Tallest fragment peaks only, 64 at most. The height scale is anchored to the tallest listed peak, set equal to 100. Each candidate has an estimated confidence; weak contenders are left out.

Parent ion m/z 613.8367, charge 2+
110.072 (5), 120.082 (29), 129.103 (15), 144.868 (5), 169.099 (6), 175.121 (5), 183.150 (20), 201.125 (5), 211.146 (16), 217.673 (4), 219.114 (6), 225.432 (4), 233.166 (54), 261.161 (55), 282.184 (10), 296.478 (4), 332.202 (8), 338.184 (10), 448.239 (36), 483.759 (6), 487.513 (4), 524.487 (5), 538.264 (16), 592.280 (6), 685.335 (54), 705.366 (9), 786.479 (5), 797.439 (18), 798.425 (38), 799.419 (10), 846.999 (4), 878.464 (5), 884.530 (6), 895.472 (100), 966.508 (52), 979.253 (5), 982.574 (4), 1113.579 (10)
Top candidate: LFAPLFAEYR [0.99]
Modifications: none | Elemental formula: C61H87N13O14 | Calculated mass: 1225.6495 Da | Mass error: +7.6 ppm | Matched intensity: 81% | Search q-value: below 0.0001 | From protein: LysR family transcriptional regulator (C3Y92_16605, A0A4P6HNW8) | Neutral mass: 1225.659 Da | Order taken from the database: A7-E8
Interpreted peaks:
895.472 → y7
261.161 → b2
233.166 → a2
685.335 → y5
966.508 → y8
798.425 → y6
448.239 → y7(2+)
120.082 → imm F
183.150 → PL-28 internal
538.264 → y4
211.146 → PL internal
338.184 → y2
282.184 → APL internal
1113.579 → y9
332.202 → b3
483.759 → y8(2+)
169.099 → AP internal
219.114 → FA internal
175.121 → y1

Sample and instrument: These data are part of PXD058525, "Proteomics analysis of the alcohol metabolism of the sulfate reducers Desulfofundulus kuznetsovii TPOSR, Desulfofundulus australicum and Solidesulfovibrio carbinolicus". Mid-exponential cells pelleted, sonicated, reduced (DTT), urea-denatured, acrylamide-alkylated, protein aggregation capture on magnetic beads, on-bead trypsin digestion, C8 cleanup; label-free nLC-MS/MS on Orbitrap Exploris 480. Recorded for this sample: material: cells; genotype: wild type; treatment: electron donor: methanol; dose: 20 mM; medium: sulfate basal medium with cobalt and vitamin B12; time: mid-exponential phase. Digestion of the proteins employed trypsin. Tandem mass spectra were obtained on Orbitrap Exploris 480 by means of HCD fragmentation.